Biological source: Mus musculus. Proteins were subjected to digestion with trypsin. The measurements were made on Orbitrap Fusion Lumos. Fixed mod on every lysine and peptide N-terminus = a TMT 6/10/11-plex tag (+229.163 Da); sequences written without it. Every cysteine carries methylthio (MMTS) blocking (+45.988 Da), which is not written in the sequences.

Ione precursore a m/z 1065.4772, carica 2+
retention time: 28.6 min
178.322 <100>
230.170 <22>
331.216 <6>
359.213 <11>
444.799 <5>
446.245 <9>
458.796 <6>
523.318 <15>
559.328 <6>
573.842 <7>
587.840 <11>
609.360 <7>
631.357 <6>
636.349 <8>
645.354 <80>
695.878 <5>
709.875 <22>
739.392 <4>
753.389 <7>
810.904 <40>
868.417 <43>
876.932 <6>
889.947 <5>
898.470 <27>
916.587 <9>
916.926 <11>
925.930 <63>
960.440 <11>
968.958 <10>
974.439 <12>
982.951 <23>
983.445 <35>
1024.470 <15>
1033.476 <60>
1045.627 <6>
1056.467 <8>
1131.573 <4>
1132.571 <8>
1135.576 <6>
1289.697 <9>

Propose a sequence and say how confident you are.
  ESLKEEDESDDDNM(+15.99): 99%

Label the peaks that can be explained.
m/z 230.170: whole tag
m/z 331.216: a1
m/z 359.213: b1
m/z 446.245: b2
m/z 559.328: b3
m/z 636.349: b7-H2O²⁺
m/z 645.354: b7²⁺
m/z 709.875: b8²⁺
m/z 753.389: b9²⁺
m/z 810.904: b10²⁺
m/z 868.417: b11²⁺
m/z 916.587: b4
m/z 916.926: b12-H2O²⁺
m/z 925.930: b12²⁺
m/z 974.439: b13-NH3²⁺
m/z 982.951: b13²⁺
m/z 983.445: b13²⁺ M+1
m/z 1033.476: parent-CH4SO²⁺
m/z 1045.627: b5
m/z 1056.467: parent-H2O²⁺
m/z 1289.697: b7

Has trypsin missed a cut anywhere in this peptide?
Missed after K4; count 1.